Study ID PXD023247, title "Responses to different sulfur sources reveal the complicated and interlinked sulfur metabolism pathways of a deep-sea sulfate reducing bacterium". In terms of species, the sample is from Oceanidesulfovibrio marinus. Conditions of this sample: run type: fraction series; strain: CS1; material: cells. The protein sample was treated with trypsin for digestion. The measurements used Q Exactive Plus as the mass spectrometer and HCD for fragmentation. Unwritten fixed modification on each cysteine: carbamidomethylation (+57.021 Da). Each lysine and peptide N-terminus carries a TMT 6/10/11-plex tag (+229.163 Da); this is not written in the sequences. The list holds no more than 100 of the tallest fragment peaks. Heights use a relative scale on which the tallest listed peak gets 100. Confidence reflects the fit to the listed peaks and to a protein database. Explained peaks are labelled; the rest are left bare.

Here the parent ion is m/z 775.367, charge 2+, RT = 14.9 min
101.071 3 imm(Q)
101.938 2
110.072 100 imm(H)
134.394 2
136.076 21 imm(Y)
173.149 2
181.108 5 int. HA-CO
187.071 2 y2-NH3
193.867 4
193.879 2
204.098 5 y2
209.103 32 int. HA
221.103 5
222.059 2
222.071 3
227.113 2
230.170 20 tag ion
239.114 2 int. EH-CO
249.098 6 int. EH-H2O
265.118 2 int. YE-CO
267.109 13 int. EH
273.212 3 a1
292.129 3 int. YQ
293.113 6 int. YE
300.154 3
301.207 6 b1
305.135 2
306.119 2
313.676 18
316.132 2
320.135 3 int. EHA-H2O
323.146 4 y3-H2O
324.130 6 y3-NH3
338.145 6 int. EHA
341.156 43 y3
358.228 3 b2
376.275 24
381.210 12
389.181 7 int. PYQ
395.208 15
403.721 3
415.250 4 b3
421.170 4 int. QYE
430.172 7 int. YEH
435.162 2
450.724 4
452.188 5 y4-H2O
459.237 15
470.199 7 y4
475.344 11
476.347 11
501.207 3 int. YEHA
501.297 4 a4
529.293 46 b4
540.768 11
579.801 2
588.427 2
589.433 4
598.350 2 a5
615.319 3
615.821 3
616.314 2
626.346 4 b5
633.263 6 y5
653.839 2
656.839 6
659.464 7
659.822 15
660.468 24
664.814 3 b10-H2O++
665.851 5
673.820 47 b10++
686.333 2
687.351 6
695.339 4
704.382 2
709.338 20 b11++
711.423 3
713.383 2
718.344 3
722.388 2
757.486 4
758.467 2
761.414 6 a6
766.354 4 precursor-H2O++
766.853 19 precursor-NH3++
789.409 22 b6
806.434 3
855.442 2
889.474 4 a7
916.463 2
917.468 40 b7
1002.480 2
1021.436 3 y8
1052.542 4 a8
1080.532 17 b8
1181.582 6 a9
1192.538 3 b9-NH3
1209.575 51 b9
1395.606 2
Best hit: AGGNPYQYEHAN (prob. 99%)
Monoisotopic mass: 1548.7160 Da
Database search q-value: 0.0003
Neutral mass: 1548.719 Da
Cleavage: one end was not made by the enzyme